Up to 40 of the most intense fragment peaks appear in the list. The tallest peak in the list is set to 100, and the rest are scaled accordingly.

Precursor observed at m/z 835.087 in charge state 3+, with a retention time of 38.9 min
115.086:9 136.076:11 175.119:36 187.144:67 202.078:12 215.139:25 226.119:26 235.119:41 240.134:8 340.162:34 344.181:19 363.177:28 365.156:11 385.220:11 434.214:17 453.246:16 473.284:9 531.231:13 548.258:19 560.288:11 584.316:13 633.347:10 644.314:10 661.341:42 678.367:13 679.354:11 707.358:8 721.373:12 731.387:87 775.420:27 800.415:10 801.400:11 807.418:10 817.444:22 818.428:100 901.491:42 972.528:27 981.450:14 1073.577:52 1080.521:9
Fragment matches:
y1	175.119
y7	731.387
y9	901.491
y10	972.528
y11	1073.577
b2	215.139
b3	344.181
a2	187.144
int. PAA	240.134
int. PQN	340.162
int. LPQN	453.246
ID: TIEMSDTSLPQNITAGLPAAMVSR 90%
PTMs: none | Calculated mass: 2502.2458 Da | Share of listed intensity explained: 43% | Measured neutral mass: 2502.239 Da | Order not shown by the fragments: T1-I2, M4-I13, G16-L17, P18-S23

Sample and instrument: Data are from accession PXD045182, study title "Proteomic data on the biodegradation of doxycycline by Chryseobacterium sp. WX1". Sample from Chryseobacterium sp. P567. Recorded for this sample: strain: WX1; material: cells; time: 24 h; medium: doxycycline degradation medium. Cleaved with trypsin. Instrument: Orbitrap Exploris 480; fragmentation: HCD.